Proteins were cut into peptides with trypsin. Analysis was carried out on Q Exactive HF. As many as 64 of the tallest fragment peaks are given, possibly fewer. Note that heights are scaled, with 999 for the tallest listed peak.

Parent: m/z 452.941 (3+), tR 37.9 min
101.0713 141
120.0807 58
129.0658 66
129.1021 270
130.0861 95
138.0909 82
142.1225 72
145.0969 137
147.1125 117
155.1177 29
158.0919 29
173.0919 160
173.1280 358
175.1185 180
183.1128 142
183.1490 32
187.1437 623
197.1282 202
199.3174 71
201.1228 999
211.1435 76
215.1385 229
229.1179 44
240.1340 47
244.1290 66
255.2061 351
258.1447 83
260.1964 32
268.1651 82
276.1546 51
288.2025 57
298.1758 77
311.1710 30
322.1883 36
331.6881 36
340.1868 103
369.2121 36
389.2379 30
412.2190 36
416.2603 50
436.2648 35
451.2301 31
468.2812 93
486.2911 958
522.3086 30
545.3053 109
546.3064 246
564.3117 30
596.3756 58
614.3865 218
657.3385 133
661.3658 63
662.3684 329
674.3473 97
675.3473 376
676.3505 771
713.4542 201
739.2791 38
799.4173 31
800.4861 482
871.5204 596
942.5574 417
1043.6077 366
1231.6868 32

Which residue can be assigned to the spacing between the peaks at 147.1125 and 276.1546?
The spacing of 129.0421 matches glutamate (E), whose residue mass is 129.0426.

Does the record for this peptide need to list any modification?
No, there is none to report.

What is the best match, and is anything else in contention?
VTLTAASVKPLEK (prob. 0.99)

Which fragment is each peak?
- y1-18, 129.1021
- y1-17, 130.0861
- int TA-28, 145.0969
- y1, 147.1125
- int TA, 173.0919
- a2, 173.1280
- b2-18, 183.1128
- int PL-28, 183.1490
- int TL-28, 187.1437
- int TL-18, 197.1282
- b2, 201.1228
- int PL, 211.1435
- int TL, 215.1385
- int TAA, 244.1290
- y2-18, 258.1447
- y2, 276.1546
- int PLE, 340.1868
- y3, 389.2379
- b9(2+), 436.2648
- b5-18, 468.2812
- b5, 486.2911
- y10(2+), 522.3086
- y5-18, 596.3756
- y5, 614.3865
- y6, 713.4542
- y7, 800.4861
- b9, 871.5204
- y9, 942.5574
- y10, 1043.6077

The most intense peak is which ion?
The ion at m/z 201.1228 is b2, corresponding to the first 2 residues (VT), charge 1+.